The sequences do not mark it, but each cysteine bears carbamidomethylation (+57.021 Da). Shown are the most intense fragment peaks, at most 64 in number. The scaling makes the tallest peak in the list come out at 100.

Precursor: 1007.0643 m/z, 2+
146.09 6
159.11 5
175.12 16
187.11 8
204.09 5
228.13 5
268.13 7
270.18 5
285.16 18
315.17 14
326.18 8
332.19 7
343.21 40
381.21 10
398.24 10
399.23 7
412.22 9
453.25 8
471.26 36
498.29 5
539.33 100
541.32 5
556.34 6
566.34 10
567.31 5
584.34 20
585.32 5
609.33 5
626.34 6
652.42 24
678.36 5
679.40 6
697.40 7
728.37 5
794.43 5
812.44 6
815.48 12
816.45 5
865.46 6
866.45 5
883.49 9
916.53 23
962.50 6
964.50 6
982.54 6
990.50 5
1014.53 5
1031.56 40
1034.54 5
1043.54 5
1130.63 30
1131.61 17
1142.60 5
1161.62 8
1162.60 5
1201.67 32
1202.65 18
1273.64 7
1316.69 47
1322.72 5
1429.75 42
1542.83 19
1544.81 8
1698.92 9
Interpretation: SVQK[+27.9949]LLDAVDTYIPVPAR
Estimated confidence: 0.90
Calculated monoisotopic mass: 2012.0942 Da; Intensity explained: 69%; Bond coverage: 14 of 17; Order taken from the database: S1-V2, P14-V15, P16-A17
Fragment matches: y1 175.12, y3 343.21, y5 539.33, y6 652.42, y7 815.48, y8 916.53, y9 1031.56, y10 1130.63, y11 1201.67, y12 1316.69, y13 1429.75, b2 187.11, b3 315.17, b4 471.26, b5 584.34, b8 883.49, b9 982.54, y3-NH3 326.18, y9-NH3 1014.53, b4-H2O 453.25, b5-NH3 567.31, b8-NH3 866.45, a2 159.11, internal VQ 228.13, internal K[+27.9949]L 270.18, internal QK[+27.9949] 285.16, internal QK[+27.9949]L 398.24, internal LDAV 399.23

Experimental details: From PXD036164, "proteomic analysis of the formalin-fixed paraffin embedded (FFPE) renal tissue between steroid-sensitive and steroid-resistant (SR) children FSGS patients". Sample source (organism): Homo sapiens. Sample details: material: kidney biopsy, formalin-fixed paraffin-embedded; clinical group: focal segmental glomerulosclerosis (children). Enzyme: trypsin. Fragmentation: HCD; instrument: Q Exactive HF.